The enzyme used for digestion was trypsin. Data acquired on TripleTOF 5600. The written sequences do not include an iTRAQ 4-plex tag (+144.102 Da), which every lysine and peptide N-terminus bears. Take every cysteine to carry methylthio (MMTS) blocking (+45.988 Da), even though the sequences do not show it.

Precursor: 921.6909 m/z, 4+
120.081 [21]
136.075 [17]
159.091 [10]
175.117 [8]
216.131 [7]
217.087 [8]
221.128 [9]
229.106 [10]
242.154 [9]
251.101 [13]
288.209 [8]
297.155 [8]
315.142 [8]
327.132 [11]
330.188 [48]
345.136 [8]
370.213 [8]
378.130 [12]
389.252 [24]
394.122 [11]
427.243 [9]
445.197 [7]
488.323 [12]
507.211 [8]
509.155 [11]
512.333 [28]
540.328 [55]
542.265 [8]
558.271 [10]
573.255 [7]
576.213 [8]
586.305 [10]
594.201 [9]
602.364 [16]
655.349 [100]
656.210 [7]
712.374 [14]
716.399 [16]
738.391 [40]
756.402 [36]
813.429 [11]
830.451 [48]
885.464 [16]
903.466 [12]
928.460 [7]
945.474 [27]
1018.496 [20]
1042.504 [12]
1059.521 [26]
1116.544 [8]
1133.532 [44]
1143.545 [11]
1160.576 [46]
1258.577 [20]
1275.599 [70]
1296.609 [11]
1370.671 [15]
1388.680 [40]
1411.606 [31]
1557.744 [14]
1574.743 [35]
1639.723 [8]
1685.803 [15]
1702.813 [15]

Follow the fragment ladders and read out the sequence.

Given a precursor m/z of 921.6909 and a charge of 4+, the neutral mass equals 3682.734 Da.

Start at 19.018 (water plus a proton) and follow the y series from the C-terminus:
y1 175.117: +156.099 = R
y3 389.252: +214.135 = maybe L/I + T; order not shown
y4 488.323: +99.071 = V
y5 602.364: +114.041 = N
y6 716.399: +114.035 = N
y7 830.451: +114.052 = N
y8 945.474: +115.023 = D
y9 1059.521: +114.047 = N
y10 1160.576: +101.055 = T
y11 1275.599: +115.023 = D
y12 1388.680: +113.081 = L/I
y13 1574.743: +186.063 = W
y14 1702.813: +128.070 = Q
Taking the last y ion from MH+ leaves 1980.93 = a gap (residues unknown)

Reading from the N-terminal end, the b series starts at a proton (1.007):
b(n) 330.188: +329.181 = maybe A + N, or G + Q, after taking off the terminal +144.10; order not shown
b(n) 427.243: +97.055 = P
b(n) 540.328: +113.085 = L/I
b(n) 655.349: +115.021 = D
b(n) 756.402: +101.053 = T
b(n) 903.466: +147.064 = F
b(n) 1018.496: +115.030 = D
b(n) 1133.532: +115.036 = D
b(n) 1296.609: +163.077 = Y

Joining the ladders at b 1296.609 and y 1702.813: 685.33 = a gap (residues unknown)

The steps fix (329.181 Da)PLDTFDDY(685.33 Da)QWLDTNDNNNV(214.135 Da)R, where a mass stands for residues that they leave open. Any L could be I.

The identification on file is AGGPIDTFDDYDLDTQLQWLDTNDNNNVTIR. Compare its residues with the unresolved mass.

(itraq4)-AGG weighs 329.182, for the gap of 329.181.
DLDTQL weighs 685.328, for the gap of 685.33.
TI weighs 214.132, for the gap of 214.135.
The peptide's calculated mass is 3682.715 Da.

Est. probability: 0.99
Peak annotations: {"b6": 655.349, "y11": 1275.599, "b5": 540.328, "y7": 830.451, "b3": 330.188, "y10": 1160.576, "b10": 1133.532, "y12": 1388.680, "b7-H2O": 738.391, "b7": 756.402, "y13": 1574.743, "b12": 1411.606, "a5": 512.333, "y8": 945.474, "y9": 1059.521, "y3": 389.252, "immonium F": 120.081, "b9": 1018.496, "y11-NH3": 1258.577, "immonium Y": 136.075, "y5": 602.364, "b8-H2O": 885.464, "y6": 716.399, "y14-NH3": 1685.803, "y12-H2O": 1370.671, "y14": 1702.813, "y13-NH3": 1557.744, "b8": 903.466, "FDD internal": 378.130, "y9-NH3": 1042.504, "y4": 488.323, "DDY internal": 394.122, "y7-NH3": 813.429, "b11": 1296.609, "DDYD internal": 509.155, "y10-NH3": 1143.545, "immonium W": 159.091, "b4": 427.243, "b14": 1639.723, "DYDL internal": 507.211, "y1": 175.117, "y8-NH3": 928.460, "DLDT internal": 445.197}